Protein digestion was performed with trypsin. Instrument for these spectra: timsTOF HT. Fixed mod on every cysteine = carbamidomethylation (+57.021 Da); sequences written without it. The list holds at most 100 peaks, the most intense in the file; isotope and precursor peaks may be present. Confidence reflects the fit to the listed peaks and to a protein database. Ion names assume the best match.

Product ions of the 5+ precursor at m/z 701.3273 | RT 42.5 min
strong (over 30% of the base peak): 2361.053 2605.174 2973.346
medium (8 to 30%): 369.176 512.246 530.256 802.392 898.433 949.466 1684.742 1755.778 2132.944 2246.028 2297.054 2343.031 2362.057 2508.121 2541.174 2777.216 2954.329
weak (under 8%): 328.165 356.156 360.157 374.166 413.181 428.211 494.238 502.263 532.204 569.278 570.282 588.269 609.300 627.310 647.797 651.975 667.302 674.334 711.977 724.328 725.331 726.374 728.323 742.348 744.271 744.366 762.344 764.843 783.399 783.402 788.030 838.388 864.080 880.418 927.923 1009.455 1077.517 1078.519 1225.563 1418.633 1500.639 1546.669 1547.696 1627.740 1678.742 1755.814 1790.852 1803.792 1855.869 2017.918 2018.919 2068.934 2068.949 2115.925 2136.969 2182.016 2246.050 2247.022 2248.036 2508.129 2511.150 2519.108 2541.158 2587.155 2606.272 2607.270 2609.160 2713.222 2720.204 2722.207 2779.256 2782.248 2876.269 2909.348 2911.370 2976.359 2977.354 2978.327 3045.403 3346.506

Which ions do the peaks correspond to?
2605.174  y22
2973.346  y26
2361.053  y20
2362.057  y20 M+1
2132.944  y18
2777.216  y24
1755.778  y15
2508.121  y21
2246.028  y19
512.246  b7-H2O
369.176  int. PVGD
2541.174  y22-CH4SO
1684.742  y14
530.256  b7
898.433  b11
949.466  y8
802.392  y7
2297.054  y20-CH4SO
2343.031  y20-H2O
2720.204  y23
2017.918  y17
2248.036  y19 M+2
2018.919  y17 M+1
2182.016  y19-CH4SO
502.263  a7
2909.348  y26-CH4SO
3346.506  y31
588.269  int. PFDID
726.374  b9
360.157  int. DPF
880.418  b11-H2O
1547.696  y13
2115.925  y18-NH3
627.310  b8
1418.633  y12
2587.155  y22-H2O
609.300  b8-H2O
2247.022  y19 M+1
674.334  y5
1790.852  y16-CH4SO
1009.455  y17++
1078.519  y9 M+1
2876.269  y25
1077.517  y9
927.923  y16++
2713.222  y24-CH4SO
783.399  b10
2068.934  y18-CH4SO

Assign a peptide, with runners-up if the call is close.
GVTGSGAPVGDPFDIDYVAHEM[Oxidation]GHQFGANHTFR - high

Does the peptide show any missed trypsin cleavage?
No site was missed.